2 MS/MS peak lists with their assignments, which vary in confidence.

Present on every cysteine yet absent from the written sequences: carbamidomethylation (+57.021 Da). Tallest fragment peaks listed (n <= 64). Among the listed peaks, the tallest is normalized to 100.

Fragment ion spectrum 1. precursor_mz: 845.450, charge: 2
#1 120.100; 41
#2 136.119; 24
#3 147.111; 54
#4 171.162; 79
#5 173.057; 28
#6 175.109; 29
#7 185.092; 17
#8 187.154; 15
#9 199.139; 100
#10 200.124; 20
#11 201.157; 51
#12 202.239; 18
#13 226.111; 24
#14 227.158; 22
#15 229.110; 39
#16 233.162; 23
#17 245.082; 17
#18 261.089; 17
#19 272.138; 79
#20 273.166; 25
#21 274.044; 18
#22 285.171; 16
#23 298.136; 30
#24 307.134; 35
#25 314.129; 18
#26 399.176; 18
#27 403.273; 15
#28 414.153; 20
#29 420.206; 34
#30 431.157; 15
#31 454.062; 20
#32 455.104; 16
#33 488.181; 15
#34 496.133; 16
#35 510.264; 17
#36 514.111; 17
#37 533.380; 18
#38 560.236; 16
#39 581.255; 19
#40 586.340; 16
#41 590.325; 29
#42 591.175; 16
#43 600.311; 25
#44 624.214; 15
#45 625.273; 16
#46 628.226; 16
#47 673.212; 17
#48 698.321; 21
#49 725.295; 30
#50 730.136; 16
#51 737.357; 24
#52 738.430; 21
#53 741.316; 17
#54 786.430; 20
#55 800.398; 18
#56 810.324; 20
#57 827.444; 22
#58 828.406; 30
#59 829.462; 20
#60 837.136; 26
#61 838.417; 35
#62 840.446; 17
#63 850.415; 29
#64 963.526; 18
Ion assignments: y1 147.111, y2 307.134, y5 590.325, y6 737.357, y8 963.526, b2 199.139, b8 840.446
Peptide call: VVVENGELIM[Oxidation]GILCK, 99%
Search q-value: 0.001 | Order not shown by the fragments: V3-E7, G11-L13

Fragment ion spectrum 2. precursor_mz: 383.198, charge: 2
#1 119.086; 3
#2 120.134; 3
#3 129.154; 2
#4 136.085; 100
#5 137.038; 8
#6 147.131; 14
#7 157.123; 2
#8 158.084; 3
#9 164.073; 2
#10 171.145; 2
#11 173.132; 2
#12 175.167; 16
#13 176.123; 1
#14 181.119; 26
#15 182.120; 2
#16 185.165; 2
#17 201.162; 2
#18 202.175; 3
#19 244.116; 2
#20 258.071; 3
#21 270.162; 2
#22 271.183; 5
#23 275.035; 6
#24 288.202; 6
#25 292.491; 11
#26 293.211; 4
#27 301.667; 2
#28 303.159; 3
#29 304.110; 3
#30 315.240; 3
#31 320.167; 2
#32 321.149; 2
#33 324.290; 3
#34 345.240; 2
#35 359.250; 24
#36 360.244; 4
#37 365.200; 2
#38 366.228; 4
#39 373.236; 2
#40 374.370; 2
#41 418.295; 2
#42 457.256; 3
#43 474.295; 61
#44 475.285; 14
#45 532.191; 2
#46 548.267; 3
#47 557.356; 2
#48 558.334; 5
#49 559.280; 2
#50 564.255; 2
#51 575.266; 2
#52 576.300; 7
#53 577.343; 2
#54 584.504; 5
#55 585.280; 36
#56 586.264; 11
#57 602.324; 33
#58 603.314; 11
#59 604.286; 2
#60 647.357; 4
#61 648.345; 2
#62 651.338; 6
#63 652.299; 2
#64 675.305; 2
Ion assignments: y2 288.202, y3 359.250, y6 602.324, y6^2 301.667, y2-17 271.183, y4-17 457.256, y6-17 585.280
Peptide call: YGADALR, 55%

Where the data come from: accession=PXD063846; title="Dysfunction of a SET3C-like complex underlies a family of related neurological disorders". Sample: Mus musculus. The proteins underwent trypsin digestion. The peptide ions were fragmented by HCD.